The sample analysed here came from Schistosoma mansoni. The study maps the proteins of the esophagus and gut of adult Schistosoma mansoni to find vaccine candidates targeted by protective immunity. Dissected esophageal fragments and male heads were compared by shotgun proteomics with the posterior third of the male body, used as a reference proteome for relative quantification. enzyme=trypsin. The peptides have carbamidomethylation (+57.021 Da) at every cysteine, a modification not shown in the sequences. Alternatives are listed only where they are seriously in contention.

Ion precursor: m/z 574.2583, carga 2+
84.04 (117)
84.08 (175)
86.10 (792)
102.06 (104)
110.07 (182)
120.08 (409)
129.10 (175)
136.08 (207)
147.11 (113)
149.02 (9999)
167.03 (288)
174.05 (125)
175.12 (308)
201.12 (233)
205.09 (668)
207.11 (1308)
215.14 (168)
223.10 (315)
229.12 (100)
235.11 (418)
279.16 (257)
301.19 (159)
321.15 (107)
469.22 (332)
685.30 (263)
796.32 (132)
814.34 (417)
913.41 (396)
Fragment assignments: y1 at 175.12, y3 at 469.22, y5 at 685.30, y6 at 814.34, y7 at 913.41, b2 at 235.11, y2-NH3 at 321.15, y6-H2O at 796.32, a2 at 207.11, immonium E-H2O at 84.04, immonium E at 102.06, immonium F at 120.08, immonium Y at 136.08
ID: SFVETDMYR [confident]
Formula: C50H74N12O17S; Precursor error: +0.4 ppm; Intensity explained: 25%; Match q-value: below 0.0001; Species: Schistosoma mansoni; Precursor neutral mass: 1146.502 Da; Order not fixed by the main ion series: S1-F2, T5-D6, M7-Y8